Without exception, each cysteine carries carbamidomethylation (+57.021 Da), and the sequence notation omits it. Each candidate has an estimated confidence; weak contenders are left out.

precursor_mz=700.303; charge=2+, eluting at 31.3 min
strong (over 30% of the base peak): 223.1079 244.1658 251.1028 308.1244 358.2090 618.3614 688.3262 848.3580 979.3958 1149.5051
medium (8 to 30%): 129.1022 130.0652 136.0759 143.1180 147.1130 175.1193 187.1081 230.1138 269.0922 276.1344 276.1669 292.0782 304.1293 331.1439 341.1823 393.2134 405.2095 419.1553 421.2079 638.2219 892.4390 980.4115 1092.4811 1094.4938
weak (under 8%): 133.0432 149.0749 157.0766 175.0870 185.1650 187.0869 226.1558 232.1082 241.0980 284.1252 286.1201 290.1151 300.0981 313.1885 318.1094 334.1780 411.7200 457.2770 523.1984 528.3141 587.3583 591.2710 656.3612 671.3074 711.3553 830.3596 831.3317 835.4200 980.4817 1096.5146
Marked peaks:
y1 +R: 175.12
y2 +T: 276.17
y3 +E: 405.21
y5 +AD: 591.27
y6 +P: 688.33
y7 +C: 848.36
y8 +M: 979.40
y9 +L: 1092.48
y10 +G: 1149.51
b2 +SY: 251.10
b3 +G: 308.12
b4 +L: 421.21
y7-NH3: 831.33
b3-H2O: 290.12
a2: 223.11
a4: 393.21
int PAD: 284.13
int MC: 292.08
int YGL: 334.18
imm. C(cam): 133.04
imm. Y: 136.08
Matches:
#1 SYGLMCPADETR (confidence 99%)
Modifications: only the fixed ones; Formula: C57H90N16O21S2; Theoretical neutral mass: 1398.5908 Da; From protein: Alkyldihydroxyacetonephosphate synthase, peroxisomal (AGPS, O00116); Observed mass: 1398.591 Da; Residues the ladder does not order: S1-Y2, A8-D9

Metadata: Organism: Homo sapiens. MS2 fragmentation method: HCD.